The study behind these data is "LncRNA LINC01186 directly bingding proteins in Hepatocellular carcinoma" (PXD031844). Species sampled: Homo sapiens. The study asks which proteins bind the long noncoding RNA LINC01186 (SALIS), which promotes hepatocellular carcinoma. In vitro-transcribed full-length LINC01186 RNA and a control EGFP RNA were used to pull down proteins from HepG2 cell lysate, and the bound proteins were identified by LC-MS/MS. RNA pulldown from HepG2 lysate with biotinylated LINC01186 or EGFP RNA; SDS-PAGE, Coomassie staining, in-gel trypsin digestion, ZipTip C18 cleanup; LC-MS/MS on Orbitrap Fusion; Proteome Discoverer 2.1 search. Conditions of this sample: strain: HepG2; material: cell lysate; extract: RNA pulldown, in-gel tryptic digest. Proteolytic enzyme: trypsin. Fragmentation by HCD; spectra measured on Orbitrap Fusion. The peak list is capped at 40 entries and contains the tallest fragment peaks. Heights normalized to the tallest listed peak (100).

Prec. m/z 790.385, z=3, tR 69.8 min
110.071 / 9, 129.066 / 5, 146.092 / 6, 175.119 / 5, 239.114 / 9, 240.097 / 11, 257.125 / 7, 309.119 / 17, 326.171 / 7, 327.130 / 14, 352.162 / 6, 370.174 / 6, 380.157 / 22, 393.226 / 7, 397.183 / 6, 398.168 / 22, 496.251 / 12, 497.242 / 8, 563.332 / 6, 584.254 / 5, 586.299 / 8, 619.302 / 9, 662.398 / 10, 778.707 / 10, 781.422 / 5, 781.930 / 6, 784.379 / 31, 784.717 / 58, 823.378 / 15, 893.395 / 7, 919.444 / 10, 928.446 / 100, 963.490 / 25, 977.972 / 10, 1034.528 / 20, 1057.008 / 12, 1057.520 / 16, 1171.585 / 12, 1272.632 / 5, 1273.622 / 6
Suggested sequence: QQSAVPLDEETHAGEDVAVFAR (prob. 0.99)
Molecular formula: C101H157N29O37
Share of listed intensity explained: 78%
Bond coverage: 12 of 21
Species: Homo sapiens
Observed mass: 2368.133 Da
Fragment ions:
110.071 / 9 imm H, 129.066 / 5 internal-AG, 146.092 / 6 none, 175.119 / 5 y1, 239.114 / 9 b2-H2O, 240.097 / 11 b2-NH3, 257.125 / 7 b2, 309.119 / 17 none, 326.171 / 7 internal-PLD, 327.130 / 14 b3-NH3, 352.162 / 6 none, 370.174 / 6 none, 380.157 / 22 none, 393.226 / 7 y3, 397.183 / 6 b4-H2O, 398.168 / 22 b4-NH3, 496.251 / 12 b5-H2O, 497.242 / 8 none, 563.332 / 6 y5, 584.254 / 5 internal-PLDEE, 586.299 / 8 y11++, 619.302 / 9 none, 662.398 / 10 y6, 778.707 / 10 none, 781.422 / 5 none, 781.930 / 6 none, 784.379 / 31 p-H2O+++, 784.717 / 58 p-NH3+++, 823.378 / 15 y15++, 893.395 / 7 none, 919.444 / 10 y17-H2O++, 928.446 / 100 y17++, 963.490 / 25 y9, 977.972 / 10 y18++, 1034.528 / 20 y10, 1057.008 / 12 y20++, 1057.520 / 16 none, 1171.585 / 12 y11, 1272.632 / 5 y12, 1273.622 / 6 none